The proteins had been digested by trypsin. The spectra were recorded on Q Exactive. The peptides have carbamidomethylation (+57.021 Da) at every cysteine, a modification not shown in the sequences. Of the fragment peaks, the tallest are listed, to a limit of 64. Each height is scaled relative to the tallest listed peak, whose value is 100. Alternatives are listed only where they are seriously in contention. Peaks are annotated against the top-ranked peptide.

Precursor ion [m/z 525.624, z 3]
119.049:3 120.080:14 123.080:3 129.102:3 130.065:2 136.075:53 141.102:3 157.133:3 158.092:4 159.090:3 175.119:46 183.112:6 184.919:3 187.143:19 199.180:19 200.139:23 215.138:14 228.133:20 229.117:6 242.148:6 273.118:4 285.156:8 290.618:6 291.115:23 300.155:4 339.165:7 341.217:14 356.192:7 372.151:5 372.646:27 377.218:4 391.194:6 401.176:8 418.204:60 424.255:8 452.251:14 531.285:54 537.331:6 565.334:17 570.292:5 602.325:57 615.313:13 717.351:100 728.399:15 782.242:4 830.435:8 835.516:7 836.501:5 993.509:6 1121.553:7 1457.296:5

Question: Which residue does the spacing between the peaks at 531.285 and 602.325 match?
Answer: Difference 71.040, in line with alanine (A) (residue mass 71.037).

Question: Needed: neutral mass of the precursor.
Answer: By the relation M = (m/z − 1.00728) × 3, M is 1573.850 Da.

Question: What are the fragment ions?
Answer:
175.119  y1 +R
418.204  y3 +QD
531.285  y4 +I
602.325  y5 +A
717.351  y6 +D
830.435  y7 +I
1121.553  y10 +GAY
341.217  b3 +LLN
158.092  y1-NH3
273.118  y2-NH3
401.176  y3-NH3
565.334  b6-NH3
728.399  b7-NH3
199.180  a2
200.139  int(LN-CO)
228.133  int(LN)
229.117  int(ID)
242.148  int(IQ)
285.156  int(NLG)
300.155  int(IDA)
356.192  int(NLGA)
136.075  imm. Y

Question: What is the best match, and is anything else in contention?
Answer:
  LLNLGAYIDAIQDR, 98%

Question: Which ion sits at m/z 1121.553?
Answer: Peak m/z 1121.553 -> y10: the last 10 residues (GAYIDAIQDR), charge 1+.

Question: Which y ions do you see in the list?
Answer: y1, y3, y4, y5, y6, y7 and y10.